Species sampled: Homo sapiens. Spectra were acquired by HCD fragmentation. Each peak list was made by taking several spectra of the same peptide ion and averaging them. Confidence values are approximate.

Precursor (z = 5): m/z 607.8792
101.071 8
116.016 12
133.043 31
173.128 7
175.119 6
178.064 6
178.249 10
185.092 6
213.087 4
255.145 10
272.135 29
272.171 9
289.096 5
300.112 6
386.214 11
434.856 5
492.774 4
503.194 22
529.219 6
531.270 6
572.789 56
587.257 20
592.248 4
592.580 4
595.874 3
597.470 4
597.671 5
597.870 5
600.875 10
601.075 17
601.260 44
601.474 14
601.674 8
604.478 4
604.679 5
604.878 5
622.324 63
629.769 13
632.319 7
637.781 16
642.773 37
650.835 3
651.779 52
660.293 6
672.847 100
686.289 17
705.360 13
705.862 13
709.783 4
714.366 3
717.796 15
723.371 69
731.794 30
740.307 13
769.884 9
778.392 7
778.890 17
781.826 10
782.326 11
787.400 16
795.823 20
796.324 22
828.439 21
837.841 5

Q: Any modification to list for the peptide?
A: Yes, modified as follows: carbamidomethylation on C4, carbamidomethylation on C5, carbamidomethylation on C6, carbamidomethylation on C11, carbamidomethylation on C16 and carbamidomethylation on C21.

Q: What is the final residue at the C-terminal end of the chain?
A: Arginine, symbol R.

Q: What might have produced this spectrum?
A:
- RDPC[+57.0215]C[+57.0215]C[+57.0215]RPVTC[+57.0215]QTTVC[+57.0215]RPVTC[+57.0215]VPR (secure)

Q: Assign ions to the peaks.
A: y11++ (672.847), y12++ (723.371), y10++ (622.324), y9++ (572.789), b10++ (651.779), b9++ (601.260), b10-H2O++ (642.773), immonium C(cam) (133.043), b11++ (731.794), b2 (272.135), b12++ iso1 (796.324), b7++ (503.194), y7 (828.439), b12++ (795.823), y13-NH3++ (778.890), y13++ (787.400), y2-NH3 (255.145), y2 (272.171), immonium Q (101.071), y5 (632.319), y13-H2O++ (778.392), y1 (175.119), b4 (529.219), int. DP-CO (185.092), y4 (531.270), precursor-NH3^5 iso1 (604.679), precursor-NH3^5 iso2 (604.878), int. C[+57.0215]Q (289.096), b13-NH3++ (837.841), b10+++ (434.856), int. DP (213.087), y8++ (492.774), precursor-NH3^5 (604.478), b9-H2O++ (592.248), y6-NH3 (714.366)

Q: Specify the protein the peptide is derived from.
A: Keratin-associated protein 2-1 (KRTAP2-1, Q9BYU5), residues 26 to 49 (shared; other genes: 3).

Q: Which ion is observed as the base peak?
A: The peak at m/z 672.847 is the ion y11++, which here means the last 11 residues (TVCRPVTCVPR), charge 2+.